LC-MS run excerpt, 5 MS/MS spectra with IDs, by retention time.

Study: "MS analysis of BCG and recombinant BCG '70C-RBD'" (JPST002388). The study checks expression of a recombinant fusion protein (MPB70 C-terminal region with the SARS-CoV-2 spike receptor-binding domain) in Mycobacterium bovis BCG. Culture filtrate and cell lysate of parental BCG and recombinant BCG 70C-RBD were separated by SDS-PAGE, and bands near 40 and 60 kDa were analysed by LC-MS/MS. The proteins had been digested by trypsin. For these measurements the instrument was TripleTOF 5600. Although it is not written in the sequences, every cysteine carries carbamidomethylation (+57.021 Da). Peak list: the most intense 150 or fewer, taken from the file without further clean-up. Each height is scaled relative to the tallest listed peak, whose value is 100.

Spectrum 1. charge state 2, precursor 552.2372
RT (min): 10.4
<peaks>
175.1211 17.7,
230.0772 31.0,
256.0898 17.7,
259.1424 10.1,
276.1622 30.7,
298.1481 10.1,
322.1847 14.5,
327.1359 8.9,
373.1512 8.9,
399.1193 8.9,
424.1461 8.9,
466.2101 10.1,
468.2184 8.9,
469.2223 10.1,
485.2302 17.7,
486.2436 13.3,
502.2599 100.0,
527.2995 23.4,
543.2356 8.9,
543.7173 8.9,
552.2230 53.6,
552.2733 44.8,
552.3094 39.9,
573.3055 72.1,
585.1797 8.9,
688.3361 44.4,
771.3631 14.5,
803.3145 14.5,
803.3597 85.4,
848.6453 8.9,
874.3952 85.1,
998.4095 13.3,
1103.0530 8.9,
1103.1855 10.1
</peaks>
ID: DNADDAPETR
Reliability: 90%
Other contenders: none close
Mods: none
Explained intensity: 61%
Identified fragments: y1 = 175.1211; y2 = 276.1622; y4 = 502.2599; y5 = 573.3055; y6 = 688.3361; y7 = 803.3597; y8 = 874.3952; b2 = 230.0772; y2-NH3 = 259.1424; y4-NH3 = 485.2302; b4-NH3 = 399.1193; b6-NH3 = 585.1797; parent-H2O 2+ = 543.2356; parent-NH3 2+ = 543.7173

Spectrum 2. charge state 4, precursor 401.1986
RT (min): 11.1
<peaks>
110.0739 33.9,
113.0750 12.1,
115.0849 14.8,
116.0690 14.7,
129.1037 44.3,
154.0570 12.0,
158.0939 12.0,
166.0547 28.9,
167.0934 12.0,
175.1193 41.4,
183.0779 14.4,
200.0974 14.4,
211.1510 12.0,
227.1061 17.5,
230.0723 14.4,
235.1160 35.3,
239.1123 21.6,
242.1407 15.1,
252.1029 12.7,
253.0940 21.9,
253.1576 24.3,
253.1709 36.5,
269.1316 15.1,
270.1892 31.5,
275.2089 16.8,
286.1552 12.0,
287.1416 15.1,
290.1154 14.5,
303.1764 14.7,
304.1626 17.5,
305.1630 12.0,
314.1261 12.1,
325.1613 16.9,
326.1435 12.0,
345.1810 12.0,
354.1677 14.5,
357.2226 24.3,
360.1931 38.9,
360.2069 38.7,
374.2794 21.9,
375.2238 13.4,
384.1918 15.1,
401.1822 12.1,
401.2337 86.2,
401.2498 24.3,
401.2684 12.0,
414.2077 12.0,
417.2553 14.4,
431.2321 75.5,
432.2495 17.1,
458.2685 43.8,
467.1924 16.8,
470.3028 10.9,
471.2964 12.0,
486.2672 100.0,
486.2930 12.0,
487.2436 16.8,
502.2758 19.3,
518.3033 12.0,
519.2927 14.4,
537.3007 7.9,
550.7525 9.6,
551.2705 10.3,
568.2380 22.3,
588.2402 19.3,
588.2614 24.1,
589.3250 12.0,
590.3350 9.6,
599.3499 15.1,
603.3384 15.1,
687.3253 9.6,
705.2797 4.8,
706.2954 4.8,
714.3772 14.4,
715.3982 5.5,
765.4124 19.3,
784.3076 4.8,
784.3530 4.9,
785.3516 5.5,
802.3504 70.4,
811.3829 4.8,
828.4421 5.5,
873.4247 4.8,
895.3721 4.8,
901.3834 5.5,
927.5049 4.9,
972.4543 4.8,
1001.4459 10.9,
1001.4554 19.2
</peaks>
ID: AQPHTHDVDVAAGQR
Reliability: 90%
Other contenders: none close
Mods: none
Explained intensity: 17%
Identified fragments: y1 = 175.1193; y2 = 303.1764; y3 = 360.1931; y4 = 431.2321; y5 = 502.2758; b9 = 1001.4459; b10 2+ = 550.7525; y1-NH3 = 158.0939; y2-NH3 = 286.1552; y4-NH3 = 414.2077; b2-NH3 = 183.0779; H immonium = 110.0739

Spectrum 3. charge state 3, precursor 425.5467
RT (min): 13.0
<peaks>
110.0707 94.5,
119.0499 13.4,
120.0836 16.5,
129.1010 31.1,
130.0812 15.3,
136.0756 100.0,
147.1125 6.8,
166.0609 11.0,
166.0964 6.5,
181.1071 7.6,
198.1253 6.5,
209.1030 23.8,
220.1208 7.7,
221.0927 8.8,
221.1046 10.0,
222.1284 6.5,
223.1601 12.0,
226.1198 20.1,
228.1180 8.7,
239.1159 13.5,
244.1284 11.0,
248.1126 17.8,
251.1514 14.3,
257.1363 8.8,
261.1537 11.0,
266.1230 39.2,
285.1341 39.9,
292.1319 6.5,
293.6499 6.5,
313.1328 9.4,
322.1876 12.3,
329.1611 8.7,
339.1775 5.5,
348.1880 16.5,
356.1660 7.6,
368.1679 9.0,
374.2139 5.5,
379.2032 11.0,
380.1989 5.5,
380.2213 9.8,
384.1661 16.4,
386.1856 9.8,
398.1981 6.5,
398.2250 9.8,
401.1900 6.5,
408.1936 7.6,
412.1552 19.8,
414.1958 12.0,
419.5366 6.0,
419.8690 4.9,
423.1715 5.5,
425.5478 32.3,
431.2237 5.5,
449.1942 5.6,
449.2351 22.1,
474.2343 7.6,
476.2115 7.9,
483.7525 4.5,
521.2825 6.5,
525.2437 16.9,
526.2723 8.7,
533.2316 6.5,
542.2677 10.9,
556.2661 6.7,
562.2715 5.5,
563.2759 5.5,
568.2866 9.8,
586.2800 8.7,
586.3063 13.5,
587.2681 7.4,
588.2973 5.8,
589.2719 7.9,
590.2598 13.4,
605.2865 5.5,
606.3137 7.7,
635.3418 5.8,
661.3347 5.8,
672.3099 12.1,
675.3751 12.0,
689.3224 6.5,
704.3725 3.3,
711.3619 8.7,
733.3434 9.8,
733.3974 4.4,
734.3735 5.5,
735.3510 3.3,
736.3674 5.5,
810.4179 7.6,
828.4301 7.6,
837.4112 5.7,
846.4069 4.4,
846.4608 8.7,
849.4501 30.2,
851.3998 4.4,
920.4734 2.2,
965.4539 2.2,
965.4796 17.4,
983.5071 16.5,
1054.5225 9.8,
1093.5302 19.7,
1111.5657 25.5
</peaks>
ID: YGAHLFHTSNK
Reliability: 99%
Other contenders: none close
Mods: none
Explained intensity: 46%
Identified fragments: y1 = 147.1125; y2 = 261.1537; y3 = 348.1880; y4 = 449.2351; y5 2+ = 293.6499; y7 = 846.4608; y8 = 983.5071; y10 = 1111.5657; b2 = 221.0927; b3 = 292.1319; b5 = 542.2677; y1-H2O = 129.1010; y2-NH3 = 244.1284; y4-H2O = 431.2237; y5-H2O = 568.2866; y5-NH3 2+ = 285.1341; y7-H2O = 828.4301; y8-H2O = 965.4796; y8-NH3 2+ = 483.7525; parent-H2O 3+ = 419.5366; parent 3+ = 425.5478; internal GAH = 266.1230; internal AHL = 322.1876; H immonium = 110.0707; F immonium = 120.0836; Y immonium = 136.0756; parent-H2O 3+ 13C = 419.8690

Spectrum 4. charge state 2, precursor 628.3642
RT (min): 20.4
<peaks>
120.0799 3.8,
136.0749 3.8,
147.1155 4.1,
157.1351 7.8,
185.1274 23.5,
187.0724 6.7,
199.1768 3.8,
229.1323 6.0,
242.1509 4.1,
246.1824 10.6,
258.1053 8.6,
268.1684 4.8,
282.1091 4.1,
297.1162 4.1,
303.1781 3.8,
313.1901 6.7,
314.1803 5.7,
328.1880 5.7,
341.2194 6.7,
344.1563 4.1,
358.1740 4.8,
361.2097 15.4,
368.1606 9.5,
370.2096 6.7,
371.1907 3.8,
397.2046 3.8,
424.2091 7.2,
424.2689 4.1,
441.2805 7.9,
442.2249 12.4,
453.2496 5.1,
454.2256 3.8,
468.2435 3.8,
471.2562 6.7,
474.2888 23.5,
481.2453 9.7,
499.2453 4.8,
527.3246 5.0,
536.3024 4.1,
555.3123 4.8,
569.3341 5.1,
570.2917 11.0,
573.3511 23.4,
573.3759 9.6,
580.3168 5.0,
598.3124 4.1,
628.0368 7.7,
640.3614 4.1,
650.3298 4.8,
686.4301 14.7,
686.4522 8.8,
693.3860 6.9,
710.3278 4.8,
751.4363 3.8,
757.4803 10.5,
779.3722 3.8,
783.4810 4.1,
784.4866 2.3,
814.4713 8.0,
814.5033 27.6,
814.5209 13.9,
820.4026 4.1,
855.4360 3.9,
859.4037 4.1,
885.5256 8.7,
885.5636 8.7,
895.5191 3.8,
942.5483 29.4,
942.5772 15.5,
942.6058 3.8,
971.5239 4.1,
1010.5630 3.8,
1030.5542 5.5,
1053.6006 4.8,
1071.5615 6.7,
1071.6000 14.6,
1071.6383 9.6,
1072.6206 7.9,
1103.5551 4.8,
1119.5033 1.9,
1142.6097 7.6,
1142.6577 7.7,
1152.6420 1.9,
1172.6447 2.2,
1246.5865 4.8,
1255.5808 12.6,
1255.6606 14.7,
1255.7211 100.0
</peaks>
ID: LAEGAGALVLDVK
Reliability: 99%
Other contenders: none close
Mods: none
Explained intensity: 55%
Identified fragments: y1 = 147.1155; y2 = 246.1824; y3 = 361.2097; y4 = 474.2888; y5 = 573.3511; y6 = 686.4522; y7 = 757.4803; y8 = 814.5033; y9 = 885.5256; y10 = 942.5483; y11 = 1071.6000; y11 2+ = 536.3024; y12 = 1142.6577; b2 = 185.1274; b4 = 371.1907; b5 = 442.2249; b6 = 499.2453; b7 = 570.2917; b10 = 895.5191; b11 = 1010.5630; y11-H2O = 1053.6006; b5-H2O = 424.2091; b6-H2O = 481.2453; a2 = 157.1351; a6 = 471.2562; parent = 1255.7211; internal GAL = 242.1509; internal AEG = 258.1053; internal VLD = 328.1880; internal GALV = 341.2194

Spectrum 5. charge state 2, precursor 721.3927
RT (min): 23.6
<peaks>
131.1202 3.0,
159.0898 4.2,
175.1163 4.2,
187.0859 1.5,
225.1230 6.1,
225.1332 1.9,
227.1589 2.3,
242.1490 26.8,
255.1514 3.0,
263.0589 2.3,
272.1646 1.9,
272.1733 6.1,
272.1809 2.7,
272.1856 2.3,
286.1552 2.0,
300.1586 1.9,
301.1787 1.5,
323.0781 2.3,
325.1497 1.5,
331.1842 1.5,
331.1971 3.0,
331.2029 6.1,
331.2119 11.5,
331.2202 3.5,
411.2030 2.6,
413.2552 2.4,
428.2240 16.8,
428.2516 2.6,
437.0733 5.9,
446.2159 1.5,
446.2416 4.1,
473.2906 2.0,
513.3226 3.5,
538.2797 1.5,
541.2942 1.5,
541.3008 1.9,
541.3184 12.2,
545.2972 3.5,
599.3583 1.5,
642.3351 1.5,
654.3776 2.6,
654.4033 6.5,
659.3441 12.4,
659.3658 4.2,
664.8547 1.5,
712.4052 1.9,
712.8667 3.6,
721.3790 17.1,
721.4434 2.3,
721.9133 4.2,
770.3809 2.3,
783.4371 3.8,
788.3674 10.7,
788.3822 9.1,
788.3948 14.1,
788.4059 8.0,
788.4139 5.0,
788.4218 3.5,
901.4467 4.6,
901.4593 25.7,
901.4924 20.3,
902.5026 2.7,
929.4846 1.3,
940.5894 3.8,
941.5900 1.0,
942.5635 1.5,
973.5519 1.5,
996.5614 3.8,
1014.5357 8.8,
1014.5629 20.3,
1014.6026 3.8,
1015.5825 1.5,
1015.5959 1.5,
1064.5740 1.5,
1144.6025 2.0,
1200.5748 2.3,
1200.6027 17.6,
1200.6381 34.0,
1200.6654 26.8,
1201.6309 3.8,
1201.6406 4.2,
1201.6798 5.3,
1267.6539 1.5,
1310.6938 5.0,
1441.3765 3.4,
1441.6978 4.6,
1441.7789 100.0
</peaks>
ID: LQWILENVDGVR
Reliability: 99%
Other contenders: none close
Mods: none
Explained intensity: 57%
Identified fragments: y1 = 175.1163; y3 = 331.2119; y4 = 446.2416; y5 = 545.2972; y6 = 659.3441; y7 = 788.3948; y8 = 901.4593; y9 = 1014.5629; y10 = 1200.6381; y11 2+ = 664.8547; b2 = 242.1490; b3 = 428.2240; b4 = 541.3184; b5 = 654.4033; b6 = 783.4371; b8 = 996.5614; b11 = 1267.6539; y7-H2O = 770.3809; y11-H2O = 1310.6938; b2-NH3 = 225.1230; b3-NH3 = 411.2030; a4 = 513.3226; parent-NH3 2+ = 712.8667; parent = 1441.7789; internal WIL = 413.2552; W immonium = 159.0898; y10 13C = 1201.6309; y10 13C = 1201.6406